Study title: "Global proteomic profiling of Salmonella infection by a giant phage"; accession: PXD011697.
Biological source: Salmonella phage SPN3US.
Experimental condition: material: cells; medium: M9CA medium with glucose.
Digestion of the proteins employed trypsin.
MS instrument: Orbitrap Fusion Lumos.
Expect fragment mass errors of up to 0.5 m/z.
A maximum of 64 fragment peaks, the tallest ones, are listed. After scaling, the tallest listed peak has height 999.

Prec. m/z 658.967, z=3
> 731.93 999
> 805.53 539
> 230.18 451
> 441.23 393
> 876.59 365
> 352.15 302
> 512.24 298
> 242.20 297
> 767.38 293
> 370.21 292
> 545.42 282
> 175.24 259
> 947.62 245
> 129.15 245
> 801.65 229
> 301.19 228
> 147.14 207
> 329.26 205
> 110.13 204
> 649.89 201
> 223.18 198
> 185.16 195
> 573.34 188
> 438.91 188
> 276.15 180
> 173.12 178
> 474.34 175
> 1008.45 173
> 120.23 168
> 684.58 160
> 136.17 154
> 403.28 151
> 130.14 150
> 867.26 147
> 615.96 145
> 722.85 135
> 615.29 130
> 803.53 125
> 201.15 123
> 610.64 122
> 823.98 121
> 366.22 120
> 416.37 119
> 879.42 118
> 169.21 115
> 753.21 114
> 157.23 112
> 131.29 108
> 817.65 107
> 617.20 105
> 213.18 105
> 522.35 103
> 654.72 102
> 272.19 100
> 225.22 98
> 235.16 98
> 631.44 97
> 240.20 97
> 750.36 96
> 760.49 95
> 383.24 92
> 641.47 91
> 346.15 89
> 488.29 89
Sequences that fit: {"DGGVIAPGYHEELDEW(diox)R": 0.85}
Molecular formula: C86H123N23O31 | Monoisotopic mass: 1973.8755 Da | Explained intensity: 33% | Bond coverage: 12 of 16 | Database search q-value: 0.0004 | Observed mass: 1973.879 Da | Residues whose order the peaks leave open: D1-G2, P7-G8, L13-D14, E15-W16
Ions assigned: 110.13 (imm. H), 136.17 (imm. Y), 157.23 (y1-H2O), 173.12 (b2), 175.24 (y1), 230.18 (b3), 329.26 (b4), 512.24 (y12^3), 522.35 (y3), 573.34 (y8^2), 654.72 (y9^2), 731.93 (y11^2), 750.36 (y5), 767.38 (y12^2), 823.98 (y13^2), 879.42 (y6), 1008.45 (y7)